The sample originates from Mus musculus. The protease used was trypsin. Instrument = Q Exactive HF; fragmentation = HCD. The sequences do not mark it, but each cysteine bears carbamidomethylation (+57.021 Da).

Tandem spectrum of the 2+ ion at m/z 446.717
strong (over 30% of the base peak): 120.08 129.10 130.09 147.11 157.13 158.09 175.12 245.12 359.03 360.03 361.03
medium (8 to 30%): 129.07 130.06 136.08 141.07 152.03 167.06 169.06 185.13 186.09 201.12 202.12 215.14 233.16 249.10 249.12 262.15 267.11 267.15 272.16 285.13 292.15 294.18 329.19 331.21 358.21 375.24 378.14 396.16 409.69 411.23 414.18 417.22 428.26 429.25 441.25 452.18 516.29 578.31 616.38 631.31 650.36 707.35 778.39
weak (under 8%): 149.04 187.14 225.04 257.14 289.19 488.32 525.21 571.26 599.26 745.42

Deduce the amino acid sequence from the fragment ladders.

In neutral form, the 2+ precursor at m/z 446.717 has a mass of 891.419 Da.

Reading from the C-terminal end, the y series starts at water plus a proton (19.018):
y1 147.11: +128.09 = K
y2 294.18: +147.07 = F
y3 441.25: +147.07 = F
y4 578.31: +137.06 = H
y5 707.35: +129.04 = E
Intact peptide (MH+) less the final y ion: 185.08 = a mass that would fit A + N, or G + Q

b series (read from the N-terminus; start 1.007, a proton):
b2 186.09: +185.08 = a mass that would fit A + N, or G + Q
b4 452.18: +266.09 = a mass that would fit E + H
b5 599.26: +147.08 = F
Taking water and the last b ion from MH+ leaves 275.16 = a mass that would fit F + K

What the steps support is [gap 185.08]EHFFK; they leave the rest open.

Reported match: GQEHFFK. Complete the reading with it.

185.08 Da is GQ, whose residues add up to 185.080.
Calculated mass 891.424 Da; observed 891.419 Da.

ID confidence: high
Explained peaks:
F immonium: 120.08
y1-H2O: 129.10
y1: 147.11
y1-NH3: 130.09
a2: 158.09
internal-EHF: 414.18
b2: 186.09
b2-NH3: 169.06
y2: 294.18
y3: 441.25
y5: 707.35
y6-NH3++: 409.69
internal-EHF-H2O: 396.16
b4: 452.18
y4: 578.31
a5: 571.26
b5: 599.26